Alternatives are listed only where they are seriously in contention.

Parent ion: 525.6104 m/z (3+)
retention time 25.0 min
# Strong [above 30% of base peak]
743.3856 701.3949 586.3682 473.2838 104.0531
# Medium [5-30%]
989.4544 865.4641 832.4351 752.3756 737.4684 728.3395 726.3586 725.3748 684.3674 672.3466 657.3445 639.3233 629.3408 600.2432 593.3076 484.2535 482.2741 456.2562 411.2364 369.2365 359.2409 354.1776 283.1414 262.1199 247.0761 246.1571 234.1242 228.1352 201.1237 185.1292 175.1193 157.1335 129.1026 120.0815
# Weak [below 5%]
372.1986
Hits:
1. NFKPAGGAMDLNLAR [0.99]
Modified residues: none
Theoretical neutral mass: 1573.8035 Da
Precursor mass error: +3.7 ppm
Share of listed intensity explained: 81%
Protein's organism: Methanococcus maripaludis
Precursor neutral mass: 1573.809 Da
Specificity: one end was not made by the enzyme
Residues whose order the peaks leave open: N1-F2, P4-G7
Interpreted peaks:
701.3949,y6
473.2838,y4
586.3682,y5
104.0531,imm(M)
743.3856,b8
832.4351,y7
672.3466,b7
359.2409,y3
234.1242,a2
354.1776,int PAGGA
246.1571,y2
175.1193,y1
989.4544,b10
247.0761,int MD
456.2562,y4-NH3
726.3586,b8-NH3
262.1199,b2
120.0815,imm(F)
684.3674,y6-NH3
157.1335,int LA-CO
593.3076,y12^2
283.1414,int PAGG
725.3748,b8-H2O
228.1352,int LN
185.1292,int LA
372.1986,b8^2

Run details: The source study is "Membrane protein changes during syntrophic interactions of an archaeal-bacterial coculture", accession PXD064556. The study covers Nitratidesulfovibrio vulgaris str. Hildenborough and Methanococcus maripaludis S2. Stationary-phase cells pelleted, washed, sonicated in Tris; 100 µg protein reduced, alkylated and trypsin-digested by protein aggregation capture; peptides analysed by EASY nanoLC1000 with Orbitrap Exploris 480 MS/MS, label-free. Sample conditions: treatment: monoculture; material: whole cells; medium: CCMA medium, anaerobic, 37 °C; time: stationary phase. Digestion enzyme: trypsin. Peptides were fragmented with HCD and the spectra were recorded on Orbitrap Exploris 480.